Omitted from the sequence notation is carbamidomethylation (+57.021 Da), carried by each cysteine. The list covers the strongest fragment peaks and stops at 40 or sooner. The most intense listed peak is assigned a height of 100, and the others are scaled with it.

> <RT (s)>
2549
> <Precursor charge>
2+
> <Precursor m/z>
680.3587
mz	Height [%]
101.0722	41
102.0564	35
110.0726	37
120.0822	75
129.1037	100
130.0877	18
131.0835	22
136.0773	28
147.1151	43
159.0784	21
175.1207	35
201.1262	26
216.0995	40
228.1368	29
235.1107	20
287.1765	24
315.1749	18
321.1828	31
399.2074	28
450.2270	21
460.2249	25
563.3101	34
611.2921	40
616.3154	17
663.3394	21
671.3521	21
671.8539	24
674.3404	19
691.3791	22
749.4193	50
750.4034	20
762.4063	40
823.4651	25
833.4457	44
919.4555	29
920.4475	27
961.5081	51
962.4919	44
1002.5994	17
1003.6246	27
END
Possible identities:
1) GQGRPDWAIFGR	50%
Observed mass: 1358.703 Da
What each peak is:
- imm. F, 120.0822
- y8, 961.5081
- y6, 749.4193
- imm. Q, 101.0722
- b6, 611.2921
- y1, 175.1207
- b4, 399.2074
- prec-NH3^2+, 671.8539
- prec-H2O^2+, 671.3521

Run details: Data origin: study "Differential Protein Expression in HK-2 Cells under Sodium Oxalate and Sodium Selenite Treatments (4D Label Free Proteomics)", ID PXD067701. Taxonomy: Homo sapiens. The sample: strain: HK-2; material: cells. enzyme=trypsin. Acquisition details: instrument Q Exactive, fragmentation HCD.